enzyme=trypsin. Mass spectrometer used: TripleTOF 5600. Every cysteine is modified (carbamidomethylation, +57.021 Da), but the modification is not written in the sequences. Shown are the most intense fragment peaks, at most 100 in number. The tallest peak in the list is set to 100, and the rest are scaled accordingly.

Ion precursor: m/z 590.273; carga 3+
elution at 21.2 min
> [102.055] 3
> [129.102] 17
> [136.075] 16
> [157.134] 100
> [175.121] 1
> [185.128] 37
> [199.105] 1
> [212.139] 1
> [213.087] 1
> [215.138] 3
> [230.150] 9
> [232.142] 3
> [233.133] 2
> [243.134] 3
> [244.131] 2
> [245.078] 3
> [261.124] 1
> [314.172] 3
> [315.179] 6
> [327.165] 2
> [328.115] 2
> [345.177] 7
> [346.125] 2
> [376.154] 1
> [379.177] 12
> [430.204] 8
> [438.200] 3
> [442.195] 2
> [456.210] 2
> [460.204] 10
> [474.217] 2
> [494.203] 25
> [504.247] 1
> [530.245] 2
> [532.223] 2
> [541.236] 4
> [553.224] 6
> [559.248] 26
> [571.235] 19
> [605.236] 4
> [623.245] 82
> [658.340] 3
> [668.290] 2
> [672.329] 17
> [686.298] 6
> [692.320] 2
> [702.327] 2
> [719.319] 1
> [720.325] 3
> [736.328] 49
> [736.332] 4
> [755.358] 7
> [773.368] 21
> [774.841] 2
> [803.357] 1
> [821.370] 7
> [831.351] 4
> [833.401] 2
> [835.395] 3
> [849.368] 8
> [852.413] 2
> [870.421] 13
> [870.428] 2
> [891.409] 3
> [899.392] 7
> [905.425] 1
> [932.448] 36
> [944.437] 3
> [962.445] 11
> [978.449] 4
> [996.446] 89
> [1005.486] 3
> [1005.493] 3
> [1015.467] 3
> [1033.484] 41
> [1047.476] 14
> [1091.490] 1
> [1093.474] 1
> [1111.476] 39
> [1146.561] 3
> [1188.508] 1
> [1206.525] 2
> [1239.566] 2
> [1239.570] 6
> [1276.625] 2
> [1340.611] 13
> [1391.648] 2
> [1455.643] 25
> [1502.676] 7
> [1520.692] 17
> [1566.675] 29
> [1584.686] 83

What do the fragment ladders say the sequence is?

Neutral mass 1767.797 Da (precursor m/z 590.273, 3+).

y series, read from the C-terminus, beginning at water plus a proton (19.018):
y1 175.121: +156.103 = R
y2 232.142: +57.021 = G
y3 379.177: +147.035 = M(+15.99)
y4 494.203: +115.026 = D
y5 623.245: +129.042 = E
y6 736.328: +113.083 = L/I
y7 899.392: +163.064 = Y
y8 996.446: +97.054 = P
y9 1111.476: +115.030 = D
y10 1239.566: +128.090 = K
y11 1340.611: +101.045 = T
y12 1455.643: +115.032 = D
y13 1584.686: +129.043 = E
From the last y ion up to MH+: 184.12 = a mass that would fit A + L/I

From a start of one proton (1.007), the b ions read from the N-terminal end:
b2 185.128: +184.121 = a mass that would fit A + L/I
b3 314.172: +129.044 = E
b5 530.245: +216.073 = a mass that would fit D + T, or E + S
b6 658.340: +128.095 = K
b7 773.368: +115.028 = D
b8 870.421: +97.053 = P
b9 1033.484: +163.063 = Y
b10 1146.561: +113.077 = L/I

Sequence with mass gaps: (184.121 Da)EDTKDPYLEDM(+15.99)GR. Each L may be isoleucine.

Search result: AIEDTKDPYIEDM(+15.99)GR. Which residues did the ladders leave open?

Gap 184.121 -> AI (184.121)
The peptide's calculated mass is 1767.799 Da.

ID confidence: 99%
What each peak is: 157.134: a2, 996.446: y8, 1584.686: y13, 623.245: y5, 736.328: y6, 1033.484: b9, 1111.476: y9, 185.128: b2, 932.448: y8-CH4SO, 1566.675: y13-H2O, 559.248: y5-CH4SO, 1455.643: y12, 494.203: y4, 773.368: b7, 1520.692: y13-CH4SO, 672.329: y6-CH4SO, 136.075: Y immonium, 1047.476: y9-CH4SO, 870.421: b8, 1340.611: y11, 379.177: y3, 460.204: DTKD internal, 230.150: TK internal, 430.204: y4-CH4SO, 755.358: b7-H2O, 345.177: DTK internal, 899.392: y7, 315.179: y3-CH4SO, 605.236: y5-H2O, 835.395: y7-CH4SO, 232.142: y2, 243.134: IE internal, 314.172: b3, 1005.486: a9, 1146.561: b10, 1015.467: b9-H2O, 658.340: b6, 245.078: ED internal, 215.138: IE-CO internal, 102.055: E immonium, 346.125: EDT internal, 1239.566: y10, 530.245: b5, 474.217: EDTK internal, 1276.625: y11-CH4SO, 327.165: DTK-H2O internal, 244.131: KD internal, 852.413: b8-H2O, 1391.648: y12-CH4SO, 328.115: EDT-H2O internal, 376.154: DPY internal, 261.124: PY internal, 719.319: y12-H2O++, 504.247: KDPY internal, 213.087: DP internal, 175.121: y1, 212.139: TK-H2O internal